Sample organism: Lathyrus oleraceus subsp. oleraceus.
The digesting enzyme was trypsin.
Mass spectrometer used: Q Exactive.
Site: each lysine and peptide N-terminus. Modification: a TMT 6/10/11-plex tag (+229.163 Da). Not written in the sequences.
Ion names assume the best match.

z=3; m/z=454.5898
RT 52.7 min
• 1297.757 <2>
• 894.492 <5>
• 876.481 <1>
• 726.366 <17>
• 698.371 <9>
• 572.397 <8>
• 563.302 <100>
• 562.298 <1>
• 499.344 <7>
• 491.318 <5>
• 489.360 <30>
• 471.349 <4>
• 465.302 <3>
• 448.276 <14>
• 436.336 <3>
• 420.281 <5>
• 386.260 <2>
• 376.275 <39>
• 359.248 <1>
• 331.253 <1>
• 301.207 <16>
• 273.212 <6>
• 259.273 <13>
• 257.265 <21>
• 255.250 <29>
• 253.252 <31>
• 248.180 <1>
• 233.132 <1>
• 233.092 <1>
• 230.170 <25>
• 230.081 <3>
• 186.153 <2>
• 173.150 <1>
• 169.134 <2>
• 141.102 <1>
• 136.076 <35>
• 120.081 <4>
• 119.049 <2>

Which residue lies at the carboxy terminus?
Lysine [K].

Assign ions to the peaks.
y1 +K: 376.275
y2 +L: 489.360
b1 +A: 301.207
b2 +F: 448.276
b3 +D: 563.302
b4 +Y: 726.366
y1-NH3: 359.248
y2-H2O: 471.349
y3-CH4SO: 572.397
a1: 273.212
a2: 420.281
a4: 698.371
imm F: 120.081
imm Y: 136.076
whole tag: 230.170

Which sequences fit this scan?
AFDYM(ox)LK 99%